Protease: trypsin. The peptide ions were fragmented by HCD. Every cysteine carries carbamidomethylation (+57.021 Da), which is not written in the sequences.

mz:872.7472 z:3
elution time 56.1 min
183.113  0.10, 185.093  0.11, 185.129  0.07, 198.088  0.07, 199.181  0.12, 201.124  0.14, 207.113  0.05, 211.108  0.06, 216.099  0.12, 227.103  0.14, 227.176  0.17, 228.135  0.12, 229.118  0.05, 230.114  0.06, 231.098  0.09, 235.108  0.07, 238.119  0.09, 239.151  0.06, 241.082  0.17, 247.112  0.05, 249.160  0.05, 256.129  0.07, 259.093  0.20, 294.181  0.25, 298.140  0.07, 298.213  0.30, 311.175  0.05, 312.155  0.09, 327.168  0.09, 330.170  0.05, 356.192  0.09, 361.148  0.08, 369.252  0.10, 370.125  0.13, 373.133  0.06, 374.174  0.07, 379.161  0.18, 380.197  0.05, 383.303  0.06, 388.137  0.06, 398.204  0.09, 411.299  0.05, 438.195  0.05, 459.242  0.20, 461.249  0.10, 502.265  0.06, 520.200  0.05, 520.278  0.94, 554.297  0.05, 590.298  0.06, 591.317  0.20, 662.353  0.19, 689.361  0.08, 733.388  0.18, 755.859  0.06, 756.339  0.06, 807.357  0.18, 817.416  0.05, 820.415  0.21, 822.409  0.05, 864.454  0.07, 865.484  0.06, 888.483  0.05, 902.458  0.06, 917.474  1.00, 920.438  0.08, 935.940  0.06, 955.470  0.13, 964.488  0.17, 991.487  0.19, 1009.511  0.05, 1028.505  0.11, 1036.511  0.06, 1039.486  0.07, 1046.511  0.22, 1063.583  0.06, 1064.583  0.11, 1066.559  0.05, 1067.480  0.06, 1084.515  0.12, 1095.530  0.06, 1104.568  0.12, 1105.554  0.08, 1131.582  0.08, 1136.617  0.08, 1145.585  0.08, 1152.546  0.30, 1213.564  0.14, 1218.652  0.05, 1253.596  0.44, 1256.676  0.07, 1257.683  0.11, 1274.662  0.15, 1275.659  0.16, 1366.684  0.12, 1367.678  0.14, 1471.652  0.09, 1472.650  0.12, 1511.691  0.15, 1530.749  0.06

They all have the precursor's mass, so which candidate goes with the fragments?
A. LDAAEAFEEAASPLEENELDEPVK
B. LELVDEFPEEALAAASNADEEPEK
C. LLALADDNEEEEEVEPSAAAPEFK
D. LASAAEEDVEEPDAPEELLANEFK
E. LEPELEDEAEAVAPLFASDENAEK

Option C. In terms of matched b and y ions, the counts are 1 for A, 0 for B, 17 for C, 2 for D and 0 for E.

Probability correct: 0.99
Identified fragments:
  294.181 y2 +FK
  520.278 y4 +PE
  591.317 y5 +A
  662.353 y6 +A
  733.388 y7 +A
  820.415 y8 +S
  917.474 y9 +P
  459.242 y9++
  1046.511 y10 +E
  1145.585 y11 +V
  227.176 b2 +LL
  298.213 b3 +A
  411.299 b4 +L
  955.470 b9
  1084.515 b10 +E
  1213.564 b11 +E
  1471.652 b13 +EE
  502.265 y4-H2O
  1028.505 y10-H2O
  1067.480 b10-NH3
  199.181 a2
  383.303 a4
  230.114 internal-SAA
  238.119 internal-PSA-H2O
  256.129 internal-PSA
  298.140 internal-APE
  327.168 internal-PSAA
  369.252 internal-LALA
  370.125 internal-EEE-H2O
  373.133 internal-NEE
  374.174 internal-PEF
  388.137 internal-EEE
  398.204 internal-PSAAA
  1472.650 b13 13C